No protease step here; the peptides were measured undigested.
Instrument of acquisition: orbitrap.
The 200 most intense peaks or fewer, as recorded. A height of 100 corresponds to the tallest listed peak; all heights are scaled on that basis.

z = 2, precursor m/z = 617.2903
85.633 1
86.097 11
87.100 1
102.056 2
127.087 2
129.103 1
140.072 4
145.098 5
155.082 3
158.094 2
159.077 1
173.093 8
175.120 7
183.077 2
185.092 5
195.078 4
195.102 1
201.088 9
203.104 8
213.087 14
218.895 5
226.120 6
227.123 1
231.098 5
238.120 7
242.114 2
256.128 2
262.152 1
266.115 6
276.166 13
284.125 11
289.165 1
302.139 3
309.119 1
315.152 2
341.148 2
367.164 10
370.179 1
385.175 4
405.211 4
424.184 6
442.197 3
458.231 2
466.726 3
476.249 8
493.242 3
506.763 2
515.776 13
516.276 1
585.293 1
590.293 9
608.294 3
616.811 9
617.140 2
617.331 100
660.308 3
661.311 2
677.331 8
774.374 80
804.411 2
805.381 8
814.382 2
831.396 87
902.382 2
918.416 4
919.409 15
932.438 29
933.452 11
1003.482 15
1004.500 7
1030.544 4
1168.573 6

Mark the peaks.
175.12 (y1) | 276.17 (y2) | 405.21 (y3) | 476.25 (y4) | 590.29 (y5) | 677.33 (y6) | 774.37 (y7) | 831.40 (y8) | 932.44 (y9) | 466.73 (y9^2+) | 1003.48 (y10) | 231.10 (b2) | 302.14 (b3) | 158.09 (y1-17) | 458.23 (y4-18) | 814.38 (y8-17) | 493.24 (y10-18^2+) | 213.09 (b2-18) | 284.13 (b3-18) | 385.18 (b4-18) | 442.20 (b5-18) | 102.06 (a1) | 203.10 (a2) | 608.29 (precursor-18^2+) | 127.09 (int GP-28) | 145.10 (int TA-28) | 155.08 (int GP) | 159.08 (int TG) | 173.09 (int TA) | 183.08 (int AE-18) | 185.09 (int PS) | 201.09 (int AE) | 238.12 (int TGP-18) | 242.11 (int GPS) | 256.13 (int TGP)

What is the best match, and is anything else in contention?
ETATGPSNAETR
Reliability: 99%